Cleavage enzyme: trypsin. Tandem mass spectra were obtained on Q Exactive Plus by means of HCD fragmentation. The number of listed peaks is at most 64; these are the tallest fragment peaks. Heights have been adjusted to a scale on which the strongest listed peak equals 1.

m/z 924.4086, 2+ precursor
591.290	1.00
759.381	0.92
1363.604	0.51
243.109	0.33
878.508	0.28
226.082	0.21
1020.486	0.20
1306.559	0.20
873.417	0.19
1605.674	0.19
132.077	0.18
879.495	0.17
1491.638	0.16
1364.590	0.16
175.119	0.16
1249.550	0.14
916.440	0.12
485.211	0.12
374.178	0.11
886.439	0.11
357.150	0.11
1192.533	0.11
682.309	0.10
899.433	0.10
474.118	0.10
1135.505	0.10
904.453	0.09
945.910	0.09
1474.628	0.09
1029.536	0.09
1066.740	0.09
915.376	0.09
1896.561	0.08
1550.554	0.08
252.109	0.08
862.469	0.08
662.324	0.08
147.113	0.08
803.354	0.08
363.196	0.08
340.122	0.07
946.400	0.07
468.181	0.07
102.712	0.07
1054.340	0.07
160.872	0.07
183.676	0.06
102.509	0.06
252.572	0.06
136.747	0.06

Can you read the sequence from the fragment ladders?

Precursor neutral mass is 1846.803 Da (m/z 924.4086, charge state 2+).

y ladder (C-terminus first), start = water + proton (19.018):
y1 175.119: +156.101 = R
y3 363.196: +188.077 = a gap consistent with G + M, or S + T
y5 591.290: +228.094 = a gap consistent with D + L/I, or E + V, or M + P, or N + N
y6 662.324: +71.034 = A
y7 759.381: +97.057 = P
y8 873.417: +114.036 = N
y9 1020.486: +147.069 = F
y10 1135.505: +115.019 = D
y11 1192.533: +57.028 = G
y12 1249.550: +57.017 = G
y13 1306.559: +57.009 = G
y15 1491.638: +185.079 = a gap consistent with A + N, or G + Q
y16 1605.674: +114.036 = N
Remainder from the last y ion to MH+: 242.14 = a gap consistent with E + L/I, or K + N

The b ions, taken from the N-terminus, build up from a proton (1.007):
b2 243.109: +242.102 = a gap consistent with N + Q
b3 357.150: +114.041 = N
b4 485.211: +128.061 = Q

b 485.211 plus y 1306.559 differs from the neutral mass plus two protons by 57.05 = G

So far the sequence reads {242.102}NQGGGGDFNPA{228.094}{188.077}R, with masses in place of the unread parts.

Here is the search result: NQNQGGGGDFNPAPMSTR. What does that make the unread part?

242.102 Da is NQ, whose residues add up to 242.102.
228.094 Da is PM, whose residues add up to 228.093.
188.077 Da is ST, whose residues add up to 188.080.
Total: 1846.802 Da calculated, 1846.803 Da from the precursor.

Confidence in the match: 99%
Assignments:
- y5, 591.290
- y7, 759.381
- y14, 1363.604
- b2, 243.109
- b2-NH3, 226.082
- y9, 1020.486
- y13, 1306.559
- y8, 873.417
- y16, 1605.674
- y15, 1491.638
- y1, 175.119
- y12, 1249.550
- b4, 485.211
- b3, 357.150
- y11, 1192.533
- y14++, 682.309
- y10, 1135.505
- y15-NH3, 1474.628
- y6, 662.324
- y16++, 803.354
- y3, 363.196
- b3-NH3, 340.122
- b4-NH3, 468.181